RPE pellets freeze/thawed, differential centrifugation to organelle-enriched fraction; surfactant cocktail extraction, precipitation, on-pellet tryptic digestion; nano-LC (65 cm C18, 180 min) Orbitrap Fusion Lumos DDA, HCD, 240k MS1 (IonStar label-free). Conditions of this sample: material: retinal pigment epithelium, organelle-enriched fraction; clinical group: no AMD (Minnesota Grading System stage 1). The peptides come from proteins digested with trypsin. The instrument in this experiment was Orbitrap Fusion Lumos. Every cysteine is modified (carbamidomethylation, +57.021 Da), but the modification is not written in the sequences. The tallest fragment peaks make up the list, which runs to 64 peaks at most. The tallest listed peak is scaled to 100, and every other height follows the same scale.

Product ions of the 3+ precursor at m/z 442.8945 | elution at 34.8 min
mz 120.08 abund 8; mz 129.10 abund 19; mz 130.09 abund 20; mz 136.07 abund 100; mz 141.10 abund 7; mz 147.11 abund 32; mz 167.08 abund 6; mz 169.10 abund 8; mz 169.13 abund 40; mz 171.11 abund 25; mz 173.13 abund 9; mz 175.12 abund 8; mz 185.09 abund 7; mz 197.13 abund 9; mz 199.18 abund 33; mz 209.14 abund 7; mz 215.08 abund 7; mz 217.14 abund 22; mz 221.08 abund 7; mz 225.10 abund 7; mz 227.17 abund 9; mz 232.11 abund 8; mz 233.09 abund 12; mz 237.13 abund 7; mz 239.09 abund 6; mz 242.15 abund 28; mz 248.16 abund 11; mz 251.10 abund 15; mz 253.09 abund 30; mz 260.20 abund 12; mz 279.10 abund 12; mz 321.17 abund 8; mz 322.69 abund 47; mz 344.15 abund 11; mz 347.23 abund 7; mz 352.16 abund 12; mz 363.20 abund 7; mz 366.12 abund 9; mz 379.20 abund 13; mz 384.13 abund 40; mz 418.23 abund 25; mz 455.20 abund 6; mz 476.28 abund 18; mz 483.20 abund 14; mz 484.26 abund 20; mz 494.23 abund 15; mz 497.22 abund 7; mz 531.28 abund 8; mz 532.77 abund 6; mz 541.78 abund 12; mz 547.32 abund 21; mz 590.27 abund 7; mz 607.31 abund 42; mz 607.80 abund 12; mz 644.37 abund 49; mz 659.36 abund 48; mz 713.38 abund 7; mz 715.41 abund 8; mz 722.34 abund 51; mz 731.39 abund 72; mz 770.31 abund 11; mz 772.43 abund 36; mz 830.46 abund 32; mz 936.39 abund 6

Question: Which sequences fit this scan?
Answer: LMDHVGTEPSIK
Estimated confidence: 99%

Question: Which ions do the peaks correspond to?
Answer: y1 +K = 147.11, y2 +I = 260.20, y3 +S = 347.23, y7 = 731.39, y8 +V = 830.46, y9(2+) +H = 484.26, y10(2+) +D = 541.78, b4 = 497.22, y1-H2O = 129.10, y1-NH3 = 130.09, y7-H2O = 713.38, y10-H2O(2+) = 532.77, a2 = 217.14, DHV internal = 352.16, MDH internal = 384.13, MDHV internal = 483.20
Probably co-isolated: YDIDMTK/2 at m/z 443.20, with y2 = 248.16, b2 = 279.10, y3 = 379.20, y4 = 494.23, y5 = 607.31, y6 = 722.34